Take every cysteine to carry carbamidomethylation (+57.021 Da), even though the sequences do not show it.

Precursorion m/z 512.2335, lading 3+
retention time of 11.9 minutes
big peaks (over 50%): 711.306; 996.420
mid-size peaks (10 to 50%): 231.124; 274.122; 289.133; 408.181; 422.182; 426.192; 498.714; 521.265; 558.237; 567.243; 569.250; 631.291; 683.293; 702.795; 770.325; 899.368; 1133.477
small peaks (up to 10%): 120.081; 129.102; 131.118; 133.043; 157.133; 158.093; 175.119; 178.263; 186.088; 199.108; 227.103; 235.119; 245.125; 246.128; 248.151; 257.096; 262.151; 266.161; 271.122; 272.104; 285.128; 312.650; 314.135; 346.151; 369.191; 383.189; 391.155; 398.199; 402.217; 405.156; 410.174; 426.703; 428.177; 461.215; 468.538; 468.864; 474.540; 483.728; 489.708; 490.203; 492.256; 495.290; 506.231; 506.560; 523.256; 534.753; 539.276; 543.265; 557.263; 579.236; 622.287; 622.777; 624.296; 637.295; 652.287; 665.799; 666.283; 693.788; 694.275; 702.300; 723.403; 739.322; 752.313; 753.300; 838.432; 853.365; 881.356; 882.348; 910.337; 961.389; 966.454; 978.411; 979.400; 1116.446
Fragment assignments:
mz,ion
175.119,y1
262.151,y2
422.182,y3
569.250,y4
285.128,y4++
683.293,y5
770.325,y6
899.368,y7
996.420,y8
498.714,y8++
1133.477,y9
567.243,y9++
631.291,y10++
711.306,y11++
474.540,y11+++
274.122,b2
402.217,b3
539.276,b4
383.189,b6++
426.703,b7++
966.454,b8
483.728,b8++
557.263,b9++
158.093,y1-NH3
245.125,y2-NH3
405.156,y3-NH3
752.313,y6-H2O
753.300,y6-NH3
881.356,y7-H2O
882.348,y7-NH3
978.411,y8-H2O
979.400,y8-NH3
489.708,y8-H2O++
490.203,y8-NH3++
1116.446,y9-NH3
558.237,y9-H2O++
622.287,y10-H2O++
622.777,y10-NH3++
702.300,y11-H2O++
702.795,y11-NH3++
521.265,b4-H2O
246.128,a2
506.231,precursor-H2O+++
506.560,precursor-NH3+++
199.108,PE-CO internal
227.103,PE internal
235.119,HP internal
266.161,KH internal
289.133,CK internal
314.135,PES internal
426.192,CKH internal
428.177,PESN internal
492.256,KHPE internal
120.081,imm F
133.043,imm C(cam)
Leading candidate: ICKHPESNFCSR
P(correct): 99%
Could also be: -
Modifications: only the fixed ones
Elemental formula: C63H99N21O20S2
Matched intensity: 81%
Backbone bonds with an ion: 11 of 11
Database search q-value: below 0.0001
From protein: Alcohol dehydrogenase 1 (Adh1, P00329)
Protein's organism: Mus musculus
Residues whose order the peaks leave open: none

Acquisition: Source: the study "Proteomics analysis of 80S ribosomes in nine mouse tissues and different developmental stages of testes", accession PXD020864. Sample species: Mus musculus. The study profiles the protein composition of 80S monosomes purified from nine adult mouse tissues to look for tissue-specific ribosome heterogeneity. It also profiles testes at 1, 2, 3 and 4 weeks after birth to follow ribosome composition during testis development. Recorded for this sample: material: liver; time: adult; extract: 80S ribosome (monosome) proteins. Proteins were proteolysed with trypsin. Which instrument and fragmentation? Orbitrap Fusion Lumos and HCD.